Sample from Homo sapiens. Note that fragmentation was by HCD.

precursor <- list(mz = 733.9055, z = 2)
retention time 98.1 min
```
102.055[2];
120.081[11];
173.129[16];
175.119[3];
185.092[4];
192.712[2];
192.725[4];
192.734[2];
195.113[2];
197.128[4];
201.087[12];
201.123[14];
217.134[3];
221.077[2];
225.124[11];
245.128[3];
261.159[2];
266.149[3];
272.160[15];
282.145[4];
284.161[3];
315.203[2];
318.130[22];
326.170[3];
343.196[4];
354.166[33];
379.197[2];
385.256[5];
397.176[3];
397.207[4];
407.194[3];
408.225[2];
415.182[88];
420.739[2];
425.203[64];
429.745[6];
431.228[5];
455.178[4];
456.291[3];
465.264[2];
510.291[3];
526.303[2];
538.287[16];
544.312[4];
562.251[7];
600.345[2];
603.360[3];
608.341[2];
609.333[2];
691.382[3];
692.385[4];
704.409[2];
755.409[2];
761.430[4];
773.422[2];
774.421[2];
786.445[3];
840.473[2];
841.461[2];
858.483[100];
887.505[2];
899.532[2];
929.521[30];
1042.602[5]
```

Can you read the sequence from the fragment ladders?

The precursor, m/z 733.9055 with charge state 2+, has neutral mass 1465.796 Da.

Start at 19.018 (water plus a proton) and follow the y series from the C-terminus:
y1 175.119: +156.101 = R
y3 385.256: +210.137 = tentatively L/I + P, order unknown
y4 456.291: +71.035 = A
y5 603.360: +147.069 = F
y6 704.409: +101.049 = T
y7 761.430: +57.021 = G
y8 858.483: +97.053 = P
y9 929.521: +71.038 = A
y10 1042.602: +113.081 = L/I
Delta (MH+ - last y): 424.20 = a gap, not read here

b ladder from the N-terminus, baseline proton = 1.007:
b? 225.124: +224.117 = a gap, not read here
b? 354.166: +129.042 = E
b? 425.203: +71.037 = A
b? 538.287: +113.084 = L/I

These steps get as far as [gap 224.117]EALAPGTFA[gap 210.137]R, leaving the gaps open. Mass does not tell L from I, so L stands for either.

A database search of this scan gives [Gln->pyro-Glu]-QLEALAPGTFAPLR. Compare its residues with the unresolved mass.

224.117 = [Gln->pyro-Glu]-QL (calculated 224.116)
210.137 = PL (calculated 210.137)
Whole peptide: calculated 1465.793 Da, measured 1465.796.

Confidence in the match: 0.99
Peak identities: Imm-E = 102.055; Imm-F = 120.081; y1 = 175.119; a2 = 197.128; internal-EA = 201.087; b2 = 225.124; a3 = 326.170; b3 = 354.166; y3 = 385.256; a4 = 397.207; b4-18 = 407.194; y8-18(2+) = 420.739; b4 = 425.203; y8(2+) = 429.745; y4 = 456.291; y9(2+) = 465.264; a5 = 510.291; b5 = 538.287; y5 = 603.360; y6 = 704.409; y7 = 761.430; y8-18 = 840.473; y8-17 = 841.461; y8 = 858.483; y9 = 929.521; y10 = 1042.602